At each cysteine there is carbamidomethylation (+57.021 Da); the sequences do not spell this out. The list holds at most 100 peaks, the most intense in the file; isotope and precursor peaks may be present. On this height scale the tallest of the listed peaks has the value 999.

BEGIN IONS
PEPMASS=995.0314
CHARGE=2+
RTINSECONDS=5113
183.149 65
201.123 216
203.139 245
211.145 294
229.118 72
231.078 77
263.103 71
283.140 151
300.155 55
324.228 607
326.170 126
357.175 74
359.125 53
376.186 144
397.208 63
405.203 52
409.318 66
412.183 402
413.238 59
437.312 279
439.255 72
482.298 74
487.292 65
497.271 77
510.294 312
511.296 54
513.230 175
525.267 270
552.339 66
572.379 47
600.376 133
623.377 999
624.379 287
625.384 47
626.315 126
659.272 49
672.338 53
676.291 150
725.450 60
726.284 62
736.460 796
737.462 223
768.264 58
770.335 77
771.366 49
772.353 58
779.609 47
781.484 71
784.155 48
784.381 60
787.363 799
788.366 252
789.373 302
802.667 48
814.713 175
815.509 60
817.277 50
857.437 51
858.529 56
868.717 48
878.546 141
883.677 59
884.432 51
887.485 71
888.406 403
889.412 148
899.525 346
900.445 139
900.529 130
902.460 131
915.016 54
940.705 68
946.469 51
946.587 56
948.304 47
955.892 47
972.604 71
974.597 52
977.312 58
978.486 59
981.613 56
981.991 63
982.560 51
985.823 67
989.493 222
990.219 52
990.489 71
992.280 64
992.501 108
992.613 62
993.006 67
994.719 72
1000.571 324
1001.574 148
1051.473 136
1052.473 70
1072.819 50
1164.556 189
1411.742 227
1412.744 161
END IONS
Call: LADPLLIYTPANEIFDIA (99%)
PTMs: none | Elemental formula: C94H145N19O28 | Intensity explained: 51% | Bond coverage: 9 of 17 | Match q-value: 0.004 | Precursor neutral mass: 1988.048 Da | Peptide ends: one end was not made by the enzyme
Fragment matches:
203.139	y2
283.140	int. PAN
300.155	b3
324.228	int. PLL
326.170	int. DPL
357.175	int. NEI
376.186	int. IFD
397.208	b4
412.183	int. PANE
437.312	int. PLLI
439.255	int. DPLL
482.298	a5
510.294	b5
511.296	b5 13C
525.267	int. PANEI
600.376	int. PLLIY
623.377	b6
624.379	b6 13C
625.384	b6 13C2
672.338	int. PANEIF
736.460	b7
737.462	b7 13C
899.525	b8
900.529	b8 13C
982.560	b9-H2O
989.493	y9
990.489	y9 13C
1000.571	b9
1001.574	b9 13C
1411.742	b13
1412.744	b13 13C

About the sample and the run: The sample was taken from Synechocystis sp. PCC 6803 substr. GT-I. Conditions of this sample: strain: PCC 6803 substrain GT-I; material: cells; medium: BG-11; setting: turbidostat photobioreactor, artificial day-night light regime, 7% CO2. Peptides were generated by digestion with trypsin. Setup: Q Exactive HF, HCD.